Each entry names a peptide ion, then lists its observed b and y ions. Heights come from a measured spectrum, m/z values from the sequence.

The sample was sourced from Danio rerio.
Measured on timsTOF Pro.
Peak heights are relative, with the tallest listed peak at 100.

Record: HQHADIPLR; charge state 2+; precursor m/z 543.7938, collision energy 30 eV
385.256: 82.0 [y3]
498.340: 60.3 [y4]
589.248: 53.9 [b5]
613.367: 11.5 [y5]
684.404: 35.9 [y6]
702.332: 24.4 [b6]
799.385: 48.7 [b7]
821.463: 100.0 [y7]
949.521: 30.8 [y8]

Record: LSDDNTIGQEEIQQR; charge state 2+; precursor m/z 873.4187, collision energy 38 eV
303.178: 62.8 [y2]
316.150: 47.4 [b3]
431.177: 37.2 [b4]
431.236: 87.2 [y3]
544.320: 53.9 [y4]
545.220: 43.6 [b5]
646.268: 48.7 [b6]
673.363: 25.6 [y5]
759.352: 73.1 [b7]
802.405: 59.0 [y6]
816.373: 16.7 [b8]
930.464: 48.7 [y7]
944.432: 11.5 [b9]
987.485: 100.0 [y8]
1100.569: 12.8 [y9]
1315.601: 41.0 [b12]

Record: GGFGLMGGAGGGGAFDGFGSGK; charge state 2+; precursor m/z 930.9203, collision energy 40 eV
204.134: 8.9 [y2]
262.119: 40.6 [b3]
291.166: 23.8 [y3]
319.140: 20.8 [b4]
348.188: 53.5 [y4]
432.224: 10.9 [b5]
495.256: 36.6 [y5]
552.278: 45.6 [y6]
563.265: 100.0 [b6]
620.286: 56.4 [b7]
667.305: 72.3 [y7]
677.308: 18.8 [b8]
748.345: 63.4 [b9]
805.366: 34.6 [b10]
814.373: 74.3 [y8]
862.388: 35.6 [b11]
885.410: 24.8 [y9]
919.409: 42.6 [b12]
942.432: 47.5 [y10]
976.431: 32.7 [b13]
999.453: 11.9 [y11]
1047.468: 26.7 [b14]
1056.474: 49.5 [y12]
1113.496: 44.6 [y13]
1184.533: 23.8 [y14]
1241.555: 43.6 [y15]
1298.576: 53.5 [y16]
1429.616: 25.7 [y17]
1513.653: 23.8 [b18]

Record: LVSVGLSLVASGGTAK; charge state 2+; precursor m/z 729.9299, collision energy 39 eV
300.192: 59.6 [b3]
376.219: 65.4 [y4]
433.241: 76.9 [y5]
456.282: 86.5 [b5]
520.273: 100.0 [y6]
569.366: 17.3 [b6]
591.310: 19.2 [y7]
656.398: 40.4 [b7]
690.378: 94.2 [y8]
769.482: 26.9 [b8]
803.462: 96.1 [y9]
890.494: 67.3 [y10]
939.587: 25.0 [b10]
1003.578: 100.0 [y11]
1060.600: 86.5 [y12]
1159.668: 34.6 [y13]
1246.700: 17.3 [y14]
1345.769: 34.6 [y15]

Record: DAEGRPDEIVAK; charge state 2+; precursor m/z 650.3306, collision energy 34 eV
218.150: 100.0 [y2]
316.114: 72.6 [b3]
317.218: 45.2 [y3]
430.302: 53.2 [y4]
529.237: 50.0 [b5]
559.345: 72.6 [y5]
626.289: 33.9 [b6]
741.316: 40.3 [b7]
771.425: 14.5 [y7]
870.359: 100.0 [b8]
983.443: 96.8 [b9]
1082.511: 38.7 [b10]
1153.548: 19.4 [b11]

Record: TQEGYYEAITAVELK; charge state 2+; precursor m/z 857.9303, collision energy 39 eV
230.114: 80.2 [b2]
260.197: 58.2 [y2]
359.156: 59.3 [b3]
389.239: 52.3 [y3]
416.178: 37.2 [b4]
488.308: 44.2 [y4]
559.345: 82.6 [y5]
579.241: 68.6 [b5]
660.393: 10.5 [y6]
742.304: 33.7 [b6]
773.477: 54.6 [y7]
844.514: 60.4 [y8]
871.347: 100.0 [b7]
973.556: 23.3 [y9]
1136.620: 46.5 [y10]
1299.683: 30.2 [y11]
1356.705: 10.5 [y12]

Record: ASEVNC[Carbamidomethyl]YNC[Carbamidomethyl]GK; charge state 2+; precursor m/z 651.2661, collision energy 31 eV
288.119: 73.8 [b3]
364.165: 95.4 [y3]
387.187: 50.8 [b4]
478.208: 47.7 [y4]
501.230: 87.7 [b5]
641.271: 100.0 [y5]
661.261: 13.8 [b6]
801.302: 27.7 [y6]
824.324: 15.4 [b7]
915.345: 100.0 [y7]
1014.413: 16.9 [y8]

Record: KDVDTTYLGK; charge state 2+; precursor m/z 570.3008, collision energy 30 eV
244.129: 39.7 [b2]
317.218: 28.2 [y3]
343.198: 29.5 [b3]
458.225: 61.5 [b4]
480.282: 100.0 [y4]
581.329: 52.6 [y5]
660.320: 51.3 [b6]
682.377: 24.4 [y6]
797.404: 11.5 [y7]
823.383: 65.4 [b7]
896.472: 17.9 [y8]
936.467: 33.3 [b8]
993.489: 51.3 [b9]
1011.499: 30.8 [y9]

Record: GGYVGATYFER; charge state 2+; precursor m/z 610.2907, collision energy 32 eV
377.182: 37.5 [b4]
451.230: 75.0 [y3]
505.241: 71.9 [b6]
614.293: 53.1 [y4]
786.378: 32.8 [y6]
843.400: 100.0 [y7]
942.468: 48.4 [y8]

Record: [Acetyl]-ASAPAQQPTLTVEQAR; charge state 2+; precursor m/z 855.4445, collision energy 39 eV
201.087: 15.9 [b2]
246.156: 57.3 [y2]
272.124: 40.2 [b3]
369.177: 31.7 [b4]
374.215: 43.9 [y3]
440.214: 43.9 [b5]
503.257: 81.7 [y4]
568.273: 100.0 [b6]
602.326: 25.6 [y5]
696.331: 35.4 [b7]
703.373: 56.1 [y6]
816.457: 70.8 [y7]
917.505: 11.0 [y8]
1014.558: 29.3 [y9]
1142.616: 23.2 [y10]
1270.675: 12.2 [y11]
1341.712: 11.0 [y12]

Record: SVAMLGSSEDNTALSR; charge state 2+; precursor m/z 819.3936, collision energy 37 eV
258.145: 68.1 [b3]
262.151: 40.6 [y2]
375.235: 54.9 [y3]
389.185: 63.7 [b4]
446.272: 9.9 [y4]
502.269: 38.5 [b5]
547.320: 43.9 [y5]
559.291: 100.0 [b6]
646.323: 29.7 [b7]
661.363: 27.5 [y6]
733.355: 41.7 [b8]
776.390: 70.3 [y7]
905.432: 12.1 [y8]
992.464: 28.6 [y9]
1079.496: 26.4 [y10]
1091.467: 11.0 [b11]
1136.518: 64.8 [y11]
1249.602: 29.7 [y12]

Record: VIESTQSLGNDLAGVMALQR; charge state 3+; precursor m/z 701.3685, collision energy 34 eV
416.262: 14.1 [y3]
487.299: 35.9 [y4]
618.339: 100.0 [y5]
658.341: 35.9 [b6]
717.408: 15.6 [y6]
745.373: 17.2 [b7]
774.429: 76.6 [y7]
786.912: 67.2 [y15(2+)]
837.436: 68.8 [y16(2+)]
845.466: 51.6 [y8]
1144.548: 20.3 [b11]

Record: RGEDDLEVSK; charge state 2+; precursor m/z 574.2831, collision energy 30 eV
234.145: 63.9 [y2]
333.213: 66.7 [y3]
343.172: 61.1 [b3]
458.199: 12.5 [b4]
573.226: 100.0 [b5]
575.340: 25.0 [y5]
686.310: 25.0 [b6]
690.367: 90.3 [y6]
815.353: 95.8 [b7]
914.421: 29.2 [b8]
1001.453: 13.9 [b9]

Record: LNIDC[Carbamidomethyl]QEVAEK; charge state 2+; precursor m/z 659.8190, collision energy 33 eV
228.134: 80.0 [b2]
276.155: 73.8 [y2]
341.218: 55.4 [b3]
347.193: 80.0 [y3]
446.261: 83.1 [y4]
456.245: 100.0 [b4]
575.304: 40.0 [y5]
616.276: 15.4 [b5]
703.362: 15.4 [y6]
744.334: 35.4 [b6]
863.393: 20.0 [y7]
873.377: 56.9 [b7]
978.420: 83.1 [y8]
1091.504: 30.8 [y9]
1205.547: 46.1 [y10]